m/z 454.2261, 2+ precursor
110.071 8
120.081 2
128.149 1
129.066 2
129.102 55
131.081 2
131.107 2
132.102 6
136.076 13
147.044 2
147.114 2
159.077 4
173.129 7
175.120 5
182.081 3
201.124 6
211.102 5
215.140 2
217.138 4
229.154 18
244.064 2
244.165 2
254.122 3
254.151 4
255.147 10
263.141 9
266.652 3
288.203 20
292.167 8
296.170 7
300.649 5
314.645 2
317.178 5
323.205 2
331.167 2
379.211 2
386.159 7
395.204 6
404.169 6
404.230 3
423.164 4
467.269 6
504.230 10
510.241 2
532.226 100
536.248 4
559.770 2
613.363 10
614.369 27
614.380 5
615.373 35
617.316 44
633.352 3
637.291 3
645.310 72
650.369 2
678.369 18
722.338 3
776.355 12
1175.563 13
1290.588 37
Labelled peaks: 132.102 is y1 +L; 263.141 is y2 +M; 404.169 is b3 +HEH; 532.226 is b4 +Q; 645.310 is b5 +L; 776.355 is b6 +M; 386.159 is b3-H2O; 314.645 is b5-NH3++; 504.230 is a4; 617.316 is a5; 379.211 is int. HQL; 110.071 is imm H
Candidates:
1. HEHQLML, 80%

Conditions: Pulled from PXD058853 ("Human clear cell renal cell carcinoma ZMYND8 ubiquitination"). The sample was sourced from Homo sapiens. Experimental condition: strain: HEK293T; material: cell lysate immunoprecipitate; genotype: overexpression of tagged ZMYND8, ubiquitin and SPOP. Digestion protease: trypsin. Acquired on LTQ Orbitrap Elite. The software merged each recognised isotope cluster into one peak at charge 1.